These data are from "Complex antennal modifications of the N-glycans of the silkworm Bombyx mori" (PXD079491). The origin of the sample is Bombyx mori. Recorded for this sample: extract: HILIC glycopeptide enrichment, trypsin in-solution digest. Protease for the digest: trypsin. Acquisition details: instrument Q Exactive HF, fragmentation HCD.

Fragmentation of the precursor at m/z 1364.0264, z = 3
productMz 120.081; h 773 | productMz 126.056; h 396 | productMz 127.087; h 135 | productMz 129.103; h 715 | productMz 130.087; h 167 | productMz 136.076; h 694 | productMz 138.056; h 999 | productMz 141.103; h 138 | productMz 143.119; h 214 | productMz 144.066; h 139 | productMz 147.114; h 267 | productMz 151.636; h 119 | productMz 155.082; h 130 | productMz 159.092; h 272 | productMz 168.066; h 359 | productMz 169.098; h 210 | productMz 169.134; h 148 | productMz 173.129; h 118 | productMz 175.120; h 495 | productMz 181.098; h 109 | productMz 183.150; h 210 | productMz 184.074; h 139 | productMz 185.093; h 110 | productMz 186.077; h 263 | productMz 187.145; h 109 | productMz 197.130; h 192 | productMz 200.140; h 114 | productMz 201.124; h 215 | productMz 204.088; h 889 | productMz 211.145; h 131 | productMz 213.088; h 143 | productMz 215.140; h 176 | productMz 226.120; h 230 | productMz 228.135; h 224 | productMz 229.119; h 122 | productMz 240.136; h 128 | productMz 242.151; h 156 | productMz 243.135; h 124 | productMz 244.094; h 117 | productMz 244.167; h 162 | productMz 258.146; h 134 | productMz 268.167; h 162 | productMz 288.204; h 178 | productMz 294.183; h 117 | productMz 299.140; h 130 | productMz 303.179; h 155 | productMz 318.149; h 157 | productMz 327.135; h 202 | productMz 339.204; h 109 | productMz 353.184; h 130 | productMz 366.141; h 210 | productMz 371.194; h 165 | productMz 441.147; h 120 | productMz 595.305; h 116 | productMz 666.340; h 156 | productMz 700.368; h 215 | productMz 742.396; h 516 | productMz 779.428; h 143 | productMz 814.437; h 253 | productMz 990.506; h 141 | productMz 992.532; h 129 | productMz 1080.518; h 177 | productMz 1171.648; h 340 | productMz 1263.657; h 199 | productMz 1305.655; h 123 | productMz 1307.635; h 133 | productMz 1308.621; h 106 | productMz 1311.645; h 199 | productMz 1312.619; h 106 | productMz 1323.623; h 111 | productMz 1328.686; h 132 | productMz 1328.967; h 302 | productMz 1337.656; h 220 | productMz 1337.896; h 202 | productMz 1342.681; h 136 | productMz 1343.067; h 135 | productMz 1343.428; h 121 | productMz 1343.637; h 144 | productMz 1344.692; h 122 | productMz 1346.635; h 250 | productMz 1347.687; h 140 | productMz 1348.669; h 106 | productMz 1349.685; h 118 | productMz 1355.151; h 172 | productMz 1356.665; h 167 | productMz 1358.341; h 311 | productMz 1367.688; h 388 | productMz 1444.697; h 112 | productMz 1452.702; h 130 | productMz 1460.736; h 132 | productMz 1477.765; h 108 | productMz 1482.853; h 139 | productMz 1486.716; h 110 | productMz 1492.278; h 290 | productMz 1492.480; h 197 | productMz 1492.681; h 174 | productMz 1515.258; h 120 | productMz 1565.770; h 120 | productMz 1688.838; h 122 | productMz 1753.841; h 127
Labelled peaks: {"136.076": "Y immonium", "159.092": "W immonium", "175.120": "y1+", "215.140": "a2+", "243.135": "b2+", "353.184": "b3-H2O+", "371.194": "b3+", "595.305": "y4+", "666.340": "y5+", "779.428": "y6+", "1263.657": "y11+", "1347.687": "b13+", "1355.151": "b26-NH3++", "1358.341": "p-NH3+++", "1477.765": "y13+"}
Peptide matches:
1. ELQITPDGIVGHSVGEIGC(+57.02)AYADETLTGEQAVLAAYWR | 60%
2. anything else | 40%